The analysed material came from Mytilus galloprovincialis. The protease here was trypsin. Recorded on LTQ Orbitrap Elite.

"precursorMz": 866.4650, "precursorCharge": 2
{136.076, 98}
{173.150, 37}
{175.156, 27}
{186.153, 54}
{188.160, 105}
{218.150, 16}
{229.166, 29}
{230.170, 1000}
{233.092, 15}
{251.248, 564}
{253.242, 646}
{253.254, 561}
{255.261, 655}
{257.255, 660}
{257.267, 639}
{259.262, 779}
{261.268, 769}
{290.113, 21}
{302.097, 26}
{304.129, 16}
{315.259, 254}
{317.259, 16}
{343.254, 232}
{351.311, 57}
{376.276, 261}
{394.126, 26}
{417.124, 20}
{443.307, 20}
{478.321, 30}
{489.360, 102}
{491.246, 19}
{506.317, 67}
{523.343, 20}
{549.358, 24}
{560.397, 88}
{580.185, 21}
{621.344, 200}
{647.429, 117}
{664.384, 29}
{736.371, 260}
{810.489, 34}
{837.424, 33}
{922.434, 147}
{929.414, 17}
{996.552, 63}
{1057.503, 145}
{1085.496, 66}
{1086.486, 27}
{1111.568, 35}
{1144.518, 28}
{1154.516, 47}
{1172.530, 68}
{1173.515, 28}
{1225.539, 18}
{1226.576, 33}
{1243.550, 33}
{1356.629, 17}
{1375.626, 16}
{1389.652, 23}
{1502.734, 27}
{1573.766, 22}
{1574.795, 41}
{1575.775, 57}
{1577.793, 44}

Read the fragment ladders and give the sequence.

Precursor record: m/z 866.4650 | charge 2+ | neutral mass 1730.915 Da.

y ladder as read from the C-terminus, with water plus a proton (19.018) as the base:
y1 376.276: +357.258 = K(+229.16)
y2 489.360: +113.084 = L/I
y3 560.397: +71.037 = A
y4 647.429: +87.032 = S
y5 810.489: +163.060 = Y
y? 996.552: +186.063 = possibly W, or A + D, or E + G (order not shown)
Mass difference, last y ion to MH+: 735.37 = a stretch of undetermined residues

Stepping through the b ions from the N-terminus, beginning from a proton (1.007):
b1 343.254: +342.247 = L/I with the terminal +229.16
b2 506.317: +163.063 = Y
b3 621.344: +115.027 = D
b4 736.371: +115.027 = D
b? 922.434: +186.063 = possibly W, or A + D, or E + G (order not shown)
b? 1085.496: +163.062 = Y
b? 1172.530: +87.034 = S
Whole peptide (MH+, less water) minus the last b ion: 541.38 = a stretch of undetermined residues

From these steps alone: [TMT6plex]-LYDD[186.063]YSALK[TMT6plex]. L stands for leucine or isoleucine, which have the same mass.

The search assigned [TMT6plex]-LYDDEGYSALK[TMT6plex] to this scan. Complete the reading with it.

- EG: calculated 186.064, observed 186.063
The peptide's calculated mass is 1730.913 Da.

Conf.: 0.99
Peaks accounted for:
immonium Y	136.076
whole tag	230.170
int. DEG	302.097
a(1)	315.259
b(1)	343.254
y(1)	376.276
int. YDD	394.126
int. DDEG	417.124
a(2)	478.321
y(2)	489.360
b(2)	506.317
y(3)	560.397
b(3)	621.344
y(4)	647.429
b(4)	736.371
y(5)	810.489
b(6)	922.434
y(7)	996.552
a(7)	1057.503
b(7)	1085.496
b(8)-H2O	1154.516
b(8)	1172.530